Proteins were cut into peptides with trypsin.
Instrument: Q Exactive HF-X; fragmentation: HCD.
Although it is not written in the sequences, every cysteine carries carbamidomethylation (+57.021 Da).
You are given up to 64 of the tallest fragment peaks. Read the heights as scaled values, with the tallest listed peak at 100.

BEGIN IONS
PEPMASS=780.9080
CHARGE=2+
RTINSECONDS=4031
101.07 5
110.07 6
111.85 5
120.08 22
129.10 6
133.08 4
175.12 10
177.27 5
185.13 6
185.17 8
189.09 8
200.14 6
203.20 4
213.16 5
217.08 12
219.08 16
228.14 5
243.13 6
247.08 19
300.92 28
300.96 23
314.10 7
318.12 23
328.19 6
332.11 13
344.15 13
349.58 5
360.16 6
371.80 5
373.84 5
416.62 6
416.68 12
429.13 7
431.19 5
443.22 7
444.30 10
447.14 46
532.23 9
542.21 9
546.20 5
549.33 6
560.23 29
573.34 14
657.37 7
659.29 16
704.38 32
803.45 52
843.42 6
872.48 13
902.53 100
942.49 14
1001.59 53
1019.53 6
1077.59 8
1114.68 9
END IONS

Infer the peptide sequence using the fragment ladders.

The neutral mass calculated from the precursor m/z 780.9080 and charge 2+ is 1559.801 Da.

In the y series, reading runs from the C-terminus and begins at water plus a proton (19.018):
y1 175.12: +156.10 = R
y? 444.30: +269.18 = a gap consistent with L/I + R
y? 573.34: +129.04 = E
y? 704.38: +131.04 = M
y? 803.45: +99.07 = V
y? 902.53: +99.08 = V
y? 1001.59: +99.06 = V
y? 1114.68: +113.09 = L/I
Remaining mass between the last y ion and MH+: 446.13 = a stretch of undetermined residues

b ladder from the N-terminus, baseline proton = 1.007:
b2 217.08: +216.07 = a gap consistent with D + T, or E + S
b3 332.11: +115.03 = D
b4 447.14: +115.03 = D
b5 560.23: +113.09 = L/I
b6 659.29: +99.06 = V

That gives <216.07>DDLVVVME<269.18>R; these steps do not settle the rest. Any L could be I.

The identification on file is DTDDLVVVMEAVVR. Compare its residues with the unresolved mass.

216.07 Da is DT, whose residues add up to 216.075.
269.18 Da is AVV, whose residues add up to 269.174.
Calculated mass 1559.787 Da; observed 1559.801 Da.

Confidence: confident
Peak identities: 175.12 (y1) | 185.17 (LV-CO internal) | 189.09 (a2) | 213.16 (LV internal) | 217.08 (b2) | 314.10 (b3-H2O) | 328.19 (DLV internal) | 332.11 (b3) | 344.15 (DDL internal) | 429.13 (b4-H2O) | 444.30 (y4) | 447.14 (b4) | 532.23 (a5) | 542.21 (b5-H2O) | 549.33 (y10-NH3++) | 560.23 (b5) | 573.34 (y5) | 659.29 (b6) | 704.38 (y6) | 803.45 (y7) | 902.53 (y8) | 1001.59 (y9) | 1114.68 (y10)